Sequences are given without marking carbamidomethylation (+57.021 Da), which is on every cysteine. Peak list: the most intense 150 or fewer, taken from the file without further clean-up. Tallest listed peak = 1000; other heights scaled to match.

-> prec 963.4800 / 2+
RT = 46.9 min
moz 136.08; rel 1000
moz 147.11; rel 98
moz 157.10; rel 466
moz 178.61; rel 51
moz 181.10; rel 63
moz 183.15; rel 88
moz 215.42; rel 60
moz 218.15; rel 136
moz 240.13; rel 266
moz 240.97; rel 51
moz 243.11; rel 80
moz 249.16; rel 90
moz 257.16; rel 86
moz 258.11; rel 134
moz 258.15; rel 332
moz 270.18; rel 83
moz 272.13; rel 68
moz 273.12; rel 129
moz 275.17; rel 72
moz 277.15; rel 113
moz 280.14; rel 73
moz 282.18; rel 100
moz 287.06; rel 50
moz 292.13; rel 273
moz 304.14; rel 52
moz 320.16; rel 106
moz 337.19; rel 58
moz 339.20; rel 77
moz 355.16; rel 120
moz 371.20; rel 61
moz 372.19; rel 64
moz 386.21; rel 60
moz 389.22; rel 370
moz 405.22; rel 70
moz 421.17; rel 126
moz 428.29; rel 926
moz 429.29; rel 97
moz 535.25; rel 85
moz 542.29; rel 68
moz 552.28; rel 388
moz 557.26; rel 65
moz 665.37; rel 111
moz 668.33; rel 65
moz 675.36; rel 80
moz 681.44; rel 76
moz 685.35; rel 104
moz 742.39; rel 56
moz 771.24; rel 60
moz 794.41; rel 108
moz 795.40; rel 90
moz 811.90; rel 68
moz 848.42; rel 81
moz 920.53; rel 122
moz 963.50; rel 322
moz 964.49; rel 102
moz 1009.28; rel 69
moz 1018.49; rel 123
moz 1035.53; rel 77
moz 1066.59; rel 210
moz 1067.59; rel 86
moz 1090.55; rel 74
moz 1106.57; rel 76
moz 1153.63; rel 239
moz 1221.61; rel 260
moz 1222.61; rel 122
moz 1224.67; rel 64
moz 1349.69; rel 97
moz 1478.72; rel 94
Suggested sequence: [Carbamyl]-LYQEKDALQEIYNQK
Certainty: 99%
Modified residues: carbamylation on the N-terminus
Chemical formula: C85H132N22O29
Intensity explained: 51%
Source protein: 1-acyl-sn-glycerol-3-phosphate acyltransferase gamma (AGPAT3, Q9NRZ7)
Position in protein: 277-291
Precursor neutral mass: 1924.945 Da
Residues whose order the peaks leave open: Q3-E4, L8-Q9
Assigned peaks: 147.11 [y1 +K], 275.17 [y2 +Q], 389.22 [y3 +N], 552.28 [y4 +Y], 665.37 [y5 +I], 794.41 [y6 +E], 1035.53 [y8 +LQ], 1106.57 [y9 +A], 1221.61 [y10 +D], 1349.69 [y11 +K], 675.36 [y11++], 157.10 [b1 +[Carbamyl]-L], 320.16 [b2 +Y], 257.16 [y2-H2O], 258.15 [y2-NH3], 372.19 [y3-NH3], 535.25 [y4-NH3], 243.11 [NQ internal], 249.16 [IY-CO internal], 258.11 [QE internal], 277.15 [IY internal], 292.13 [YQ internal], 371.20 [LQE internal], 386.21 [QEK internal], 421.17 [YQE internal], 136.08 [Imm-Y], 795.40 [y6 M+1], 1222.61 [y10 M+1]

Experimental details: Sample: Homo sapiens. Recorded for this sample: material: lung tissue; clinical group: lung squamous cell carcinoma tumor; method: label-free LC-MS/MS, Q Exactive, basic reversed-phase fractionation; fraction: bRPLC fraction 02. Enzymatic digestion was performed using trypsin. For these spectra the fragmentation method was HCD.